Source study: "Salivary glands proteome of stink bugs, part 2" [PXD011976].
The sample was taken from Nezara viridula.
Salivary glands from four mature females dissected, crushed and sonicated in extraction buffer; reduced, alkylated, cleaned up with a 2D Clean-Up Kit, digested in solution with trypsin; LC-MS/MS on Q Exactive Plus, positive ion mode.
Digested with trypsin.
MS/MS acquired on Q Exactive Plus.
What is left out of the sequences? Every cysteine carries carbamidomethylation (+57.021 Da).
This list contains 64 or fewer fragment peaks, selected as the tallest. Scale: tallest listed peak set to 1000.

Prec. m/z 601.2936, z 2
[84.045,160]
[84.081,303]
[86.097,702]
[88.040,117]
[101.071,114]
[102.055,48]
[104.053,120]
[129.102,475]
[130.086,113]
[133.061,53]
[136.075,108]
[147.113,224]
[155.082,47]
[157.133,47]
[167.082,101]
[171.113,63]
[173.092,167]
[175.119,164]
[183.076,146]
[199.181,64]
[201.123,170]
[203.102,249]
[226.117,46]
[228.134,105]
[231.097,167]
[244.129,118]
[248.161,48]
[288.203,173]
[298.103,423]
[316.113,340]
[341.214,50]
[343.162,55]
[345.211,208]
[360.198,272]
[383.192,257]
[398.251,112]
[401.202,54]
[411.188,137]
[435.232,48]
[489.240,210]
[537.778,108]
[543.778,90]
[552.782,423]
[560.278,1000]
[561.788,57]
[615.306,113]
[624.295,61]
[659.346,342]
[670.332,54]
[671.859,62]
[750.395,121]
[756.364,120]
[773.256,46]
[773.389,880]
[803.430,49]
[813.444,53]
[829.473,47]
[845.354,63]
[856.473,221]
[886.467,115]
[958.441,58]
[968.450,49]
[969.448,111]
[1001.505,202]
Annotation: {"imm(E-H2O)": 84.045, "imm(L/I)": 86.097, "imm(D)": 88.040, "imm(Q)": 101.071, "a1+": 102.055, "VA internal": 171.113, "a2+": 173.092, "y1+": 175.119, "b2-H2O+": 183.076, "IN internal": 228.134, "b3-H2O+": 298.103, "b3+": 316.113, "DIN internal": 343.162, "y3+": 360.198, "b4-H2O+": 411.188, "y4+": 489.240, "y5+": 560.278, "b6-H2O+": 624.295, "y6+": 659.346, "y7-NH3+": 756.364, "y7+": 773.389, "y8+": 886.467, "y9+": 1001.505}
Sequences that fit:
#1 EADINVAEGQR [confident, 99%]
Modifications: none | Formula: C48H80N16O20 | Theoretical neutral mass: 1200.5735 Da | Precursor mass error: -0.7 ppm | Intensity explained: 54% | Bond coverage: 8 of 10 | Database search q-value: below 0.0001 | Source protein: Band 7 domain-containing protein (NEZAVI_LOCUS4402, A0A9P0EGY4)